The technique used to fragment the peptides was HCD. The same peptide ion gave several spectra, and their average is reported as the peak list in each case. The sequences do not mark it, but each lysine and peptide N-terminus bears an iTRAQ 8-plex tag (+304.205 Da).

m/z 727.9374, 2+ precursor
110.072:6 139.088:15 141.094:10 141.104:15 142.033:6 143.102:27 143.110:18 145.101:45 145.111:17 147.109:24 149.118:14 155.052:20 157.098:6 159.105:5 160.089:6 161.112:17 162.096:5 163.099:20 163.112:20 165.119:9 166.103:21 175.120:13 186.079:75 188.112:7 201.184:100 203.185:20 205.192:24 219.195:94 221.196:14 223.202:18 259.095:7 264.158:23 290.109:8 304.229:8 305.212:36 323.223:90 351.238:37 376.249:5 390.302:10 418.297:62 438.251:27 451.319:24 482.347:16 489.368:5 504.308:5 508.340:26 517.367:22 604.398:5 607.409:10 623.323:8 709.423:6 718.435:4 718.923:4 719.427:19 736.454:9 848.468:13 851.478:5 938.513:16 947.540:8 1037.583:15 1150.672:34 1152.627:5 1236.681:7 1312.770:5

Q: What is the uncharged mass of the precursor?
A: Using (m/z − 1.00728) × 2, the mass is 1453.860 Da.

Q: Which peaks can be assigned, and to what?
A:
b1	418.297
cleaved tag	305.212
y2	508.340
y1	451.319
b2	517.367
b4	719.427
y6	938.513
y7	1037.583
b5	848.468
a1	390.302
y3	607.409
y4	736.454
b6	947.540
y5	851.478
b3	604.398
a2	489.368
y4-H2O	718.435

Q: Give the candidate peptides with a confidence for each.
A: LVSDEVGK - near certain, 99%

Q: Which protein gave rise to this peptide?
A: 1-deoxyxylulose-5-phosphate synthase YajO (yajO, P77735), residues 230 to 237.

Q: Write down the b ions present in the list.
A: b1, b2, b3, b4, b5 and b6.

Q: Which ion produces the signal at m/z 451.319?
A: It is y1 at m/z 451.319: the last residue (K), charge 1+.